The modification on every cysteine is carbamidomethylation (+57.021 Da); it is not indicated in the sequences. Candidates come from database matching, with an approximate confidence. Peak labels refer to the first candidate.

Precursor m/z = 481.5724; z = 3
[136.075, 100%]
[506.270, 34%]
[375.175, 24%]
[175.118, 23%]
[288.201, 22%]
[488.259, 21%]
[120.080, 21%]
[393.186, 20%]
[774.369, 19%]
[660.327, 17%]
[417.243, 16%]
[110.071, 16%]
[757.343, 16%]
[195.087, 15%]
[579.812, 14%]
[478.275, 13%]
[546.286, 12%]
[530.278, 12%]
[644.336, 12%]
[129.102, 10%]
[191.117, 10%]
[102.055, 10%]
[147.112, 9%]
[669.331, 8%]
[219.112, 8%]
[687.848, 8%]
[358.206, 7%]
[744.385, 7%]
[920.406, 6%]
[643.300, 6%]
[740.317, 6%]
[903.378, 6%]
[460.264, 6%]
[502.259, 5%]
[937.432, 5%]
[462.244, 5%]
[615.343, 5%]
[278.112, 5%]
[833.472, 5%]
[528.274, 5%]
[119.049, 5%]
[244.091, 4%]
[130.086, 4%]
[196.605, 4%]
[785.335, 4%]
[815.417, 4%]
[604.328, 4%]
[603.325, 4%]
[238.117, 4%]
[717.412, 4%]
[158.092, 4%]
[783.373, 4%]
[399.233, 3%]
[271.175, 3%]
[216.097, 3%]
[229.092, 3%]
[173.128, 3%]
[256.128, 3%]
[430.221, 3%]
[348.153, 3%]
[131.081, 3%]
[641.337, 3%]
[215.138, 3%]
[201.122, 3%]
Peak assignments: y(1) +R (175.118); y(2) +I (288.201); y(3) +E (417.243); y(4) +E (546.286); y(5) +N (660.327); y(6) +N (774.369); y(7) +Y (937.432); b(2) +HG (195.087); b(4) +PT (393.186); b(5) +I (506.270); b(6) +Y (669.331); b(7) +N (783.373); y(1)-NH3 (158.092); y(2)-NH3 (271.175); y(3)-H2O (399.233); y(4)-H2O (528.274); y(5)-NH3 (643.300); y(6)-NH3 (757.343); y(7)-NH3 (920.406); b(4)-H2O (375.175); b(5)-H2O (488.259); a(5) (478.275); a(6) (641.337); int(TI) (215.138); int(NE-CO) (216.097); int(NN) (229.092); int(GPT-H2O) (238.117); int(NE) (244.091); int(GPT) (256.128); int(YN) (278.112); imm E (102.055); imm H (110.071); imm Y (136.075)
Best match: HGPTIYNNEEIR
Confidence: 0.99
Alternatives: none close
Mods: none; Formula: C62H95N19O21; Monoisotopic mass: 1441.6950 Da; Mass error: +0.3 ppm; Matched intensity: 69%

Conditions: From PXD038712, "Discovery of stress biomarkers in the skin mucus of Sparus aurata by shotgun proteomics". Sampled organism(s): Sparus aurata. Recorded for this sample: material: skin mucus; treatment: hypoxia. The peptides result from digestion with trypsin. Recorded on Q Exactive.